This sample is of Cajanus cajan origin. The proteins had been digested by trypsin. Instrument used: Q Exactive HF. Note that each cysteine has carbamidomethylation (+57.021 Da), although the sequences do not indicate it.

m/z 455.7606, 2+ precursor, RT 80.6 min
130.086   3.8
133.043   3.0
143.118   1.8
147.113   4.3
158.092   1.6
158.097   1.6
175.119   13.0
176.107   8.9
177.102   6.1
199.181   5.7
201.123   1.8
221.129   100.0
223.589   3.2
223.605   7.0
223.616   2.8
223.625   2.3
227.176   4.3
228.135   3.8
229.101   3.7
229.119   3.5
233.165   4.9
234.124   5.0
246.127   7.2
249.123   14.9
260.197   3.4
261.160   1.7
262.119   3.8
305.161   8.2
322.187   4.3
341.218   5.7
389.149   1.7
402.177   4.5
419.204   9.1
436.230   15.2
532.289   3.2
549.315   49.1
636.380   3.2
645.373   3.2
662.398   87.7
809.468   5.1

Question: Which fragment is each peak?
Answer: 175.12 is y1 +R; 322.19 is y2 +F; 436.23 is y3 +N; 549.32 is y4 +I; 662.40 is y5 +I; 809.47 is y6 +F; 249.12 is b2 +TF; 158.09 is y1-NH3; 305.16 is y2-NH3; 419.20 is y3-NH3; 532.29 is y4-NH3; 645.37 is y5-NH3; 221.13 is a2; 199.18 is int. II-CO; 227.18 is int. II; 228.14 is int. IN; 233.17 is int. FI-CO; 234.12 is int. NF-CO; 261.16 is int. FI; 262.12 is int. NF; 341.22 is int. IIN

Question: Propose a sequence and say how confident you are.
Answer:
1) TFIINFR	firm

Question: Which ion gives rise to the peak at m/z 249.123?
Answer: The signal at m/z 249.123 is annotated b2: the first 2 residues (TF), charge 1+.

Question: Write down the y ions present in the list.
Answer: y1, y2, y3, y4, y5 and y6.

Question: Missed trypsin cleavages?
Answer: None were missed.